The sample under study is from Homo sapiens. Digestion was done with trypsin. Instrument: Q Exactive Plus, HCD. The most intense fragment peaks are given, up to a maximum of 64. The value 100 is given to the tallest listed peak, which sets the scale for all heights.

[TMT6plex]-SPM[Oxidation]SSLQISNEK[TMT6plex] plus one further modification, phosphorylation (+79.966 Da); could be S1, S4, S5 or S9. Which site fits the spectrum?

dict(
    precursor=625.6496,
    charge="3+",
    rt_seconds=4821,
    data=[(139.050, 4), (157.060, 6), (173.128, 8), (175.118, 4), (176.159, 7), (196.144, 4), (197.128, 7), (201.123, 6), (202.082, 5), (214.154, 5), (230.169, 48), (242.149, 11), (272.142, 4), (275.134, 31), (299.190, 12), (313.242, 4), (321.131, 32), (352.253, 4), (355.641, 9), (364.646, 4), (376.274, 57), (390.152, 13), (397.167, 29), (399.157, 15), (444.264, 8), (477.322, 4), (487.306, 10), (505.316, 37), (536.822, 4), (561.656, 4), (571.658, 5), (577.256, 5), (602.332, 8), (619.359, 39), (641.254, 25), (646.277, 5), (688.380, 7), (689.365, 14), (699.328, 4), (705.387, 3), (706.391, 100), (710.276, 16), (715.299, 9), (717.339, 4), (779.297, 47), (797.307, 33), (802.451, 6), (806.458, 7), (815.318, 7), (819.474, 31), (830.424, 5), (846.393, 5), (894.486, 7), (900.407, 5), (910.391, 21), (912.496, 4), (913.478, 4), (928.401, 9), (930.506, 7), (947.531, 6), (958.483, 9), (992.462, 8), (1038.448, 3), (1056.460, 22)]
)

Site assignment: S1 ([TMT6plex]-S[Phospho]PM[Oxidation]SSLQISNEK[TMT6plex]). The evidence from b1 at 397.167 and b3 at 641.254 fits S1 and not S4. The ions b1 at 397.167 and b3 at 641.254 fit S1 and not S5. S1, not S9, is consistent with b1 at 397.167, y4 at 706.391 and y5 at 819.474.

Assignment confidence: 99%
Annotated peaks: 376.274 y1; 505.316 y2; 619.359 y3; 706.391 y4; 819.474 y5; 947.531 y6; 397.167 b1; 641.254 b3; 815.318 b5; 928.401 b6; 1056.460 b7; 487.306 y2-18; 602.332 y3-17; 688.380 y4-18; 689.365 y4-17; 802.451 y5-17; 930.506 y6-17; 577.256 b3-64; 710.276 b4-18; 717.339 b5-98; 797.307 b5-18; 830.424 b6-98; 910.391 b6-18; 958.483 b7-98; 992.462 b7-64; 1038.448 b7-18; 900.407 a6; 173.128 int. SL-28; 201.123 int. SL; 202.082 int. SN; 214.154 int. LQ-28; 242.149 int. LQ; 230.169 tag ion